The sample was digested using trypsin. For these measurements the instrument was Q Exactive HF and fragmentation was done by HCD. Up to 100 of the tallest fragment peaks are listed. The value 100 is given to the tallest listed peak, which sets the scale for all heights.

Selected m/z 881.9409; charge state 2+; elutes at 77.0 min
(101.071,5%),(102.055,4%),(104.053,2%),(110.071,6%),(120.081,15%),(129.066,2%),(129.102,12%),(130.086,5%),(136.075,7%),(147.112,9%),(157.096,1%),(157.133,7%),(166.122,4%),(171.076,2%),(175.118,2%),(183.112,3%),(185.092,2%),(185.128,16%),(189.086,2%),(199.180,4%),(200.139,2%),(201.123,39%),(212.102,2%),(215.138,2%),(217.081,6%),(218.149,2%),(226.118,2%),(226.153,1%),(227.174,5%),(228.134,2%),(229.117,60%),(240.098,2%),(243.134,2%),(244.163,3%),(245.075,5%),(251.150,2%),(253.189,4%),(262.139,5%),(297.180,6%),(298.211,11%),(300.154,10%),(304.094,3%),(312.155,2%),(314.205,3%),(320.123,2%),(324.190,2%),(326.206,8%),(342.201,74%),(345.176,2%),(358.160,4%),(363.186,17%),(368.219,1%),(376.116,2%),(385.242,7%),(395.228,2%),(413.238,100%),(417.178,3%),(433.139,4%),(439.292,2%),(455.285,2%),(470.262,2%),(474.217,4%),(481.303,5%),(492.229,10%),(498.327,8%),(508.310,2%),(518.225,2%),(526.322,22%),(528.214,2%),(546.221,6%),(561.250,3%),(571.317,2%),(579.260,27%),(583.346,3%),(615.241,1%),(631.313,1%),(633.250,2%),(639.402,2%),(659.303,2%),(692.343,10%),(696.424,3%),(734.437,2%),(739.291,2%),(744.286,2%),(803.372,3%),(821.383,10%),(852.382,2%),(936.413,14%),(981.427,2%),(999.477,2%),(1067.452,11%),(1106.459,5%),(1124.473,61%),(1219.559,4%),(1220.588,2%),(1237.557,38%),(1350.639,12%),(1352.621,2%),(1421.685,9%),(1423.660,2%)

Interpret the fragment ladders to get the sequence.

For precursor m/z 881.9409 and charge 2+: neutral mass 1761.867 Da.

y ions read from the C-terminal end; the starting point is water plus a proton (19.018):
y1 147.112: +128.094 = K
y2 262.139: +115.027 = D
y3 363.186: +101.047 = T
y4 492.229: +129.043 = E
y5 579.260: +87.031 = S
y6 692.343: +113.083 = L/I
y7 821.383: +129.040 = E
y8 936.413: +115.030 = D
y9 1067.452: +131.039 = M
y10 1124.473: +57.021 = G
y11 1237.557: +113.084 = L/I
y12 1350.639: +113.082 = L/I
y13 1421.685: +71.046 = A
Gap from the last y ion to MH+: 341.19 = an open gap

b series from the N-terminal end, starting value H+ (1.007):
b2 229.117: +228.110 = maybe D + L/I, or E + V, or M + P; order not shown
b3 342.201: +113.084 = L/I
b4 413.238: +71.037 = A
b5 526.322: +113.084 = L/I
b6 639.402: +113.080 = L/I
b7 696.424: +57.022 = G

What the steps support is (228.110 Da)LALLGMDELSETDK; they leave the rest open. Each L may be isoleucine.

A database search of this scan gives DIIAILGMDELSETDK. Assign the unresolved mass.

Gap 228.110 -> DI (228.111)
Calculated mass 1761.871 Da; observed 1761.867 Da.

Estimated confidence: 0.99
Ion assignments: 102.055 (E immonium) | 104.053 (M immonium) | 129.102 (y1-H2O) | 130.086 (y1-NH3) | 147.112 (y1) | 157.133 (internal IA-CO) | 185.128 (internal IA) | 189.086 (internal SE-CO) | 199.180 (internal II-CO) | 201.123 (a2) | 215.138 (internal EL-CO) | 217.081 (internal SE) | 227.174 (internal II) | 229.117 (b2) | 243.134 (internal EL) | 245.075 (internal DE) | 262.139 (y2) | 298.211 (internal IIA) | 304.094 (internal GMD) | 314.205 (a3) | 324.190 (b3-H2O) | 342.201 (b3) | 345.176 (y3-H2O) | 358.160 (internal DEL) | 363.186 (y3) | 376.116 (internal MDE) | 385.242 (a4) | 395.228 (b4-H2O) | 413.238 (b4) | 417.178 (internal LGMD) | 433.139 (internal GMDE) | 474.217 (y4-H2O) | 492.229 (y4) | 498.327 (a5) | 508.310 (b5-H2O) | 526.322 (b5) | 561.250 (y5-H2O) | 579.260 (y5) | 639.402 (b6) | 692.343 (y6) | 696.424 (b7) | 803.372 (y7-H2O) | 821.383 (y7) | 936.413 (y8) | 1067.452 (y9) | 1106.459 (y10-H2O) | 1124.473 (y10) | 1237.557 (y11) | 1350.639 (y12) | 1421.685 (y13)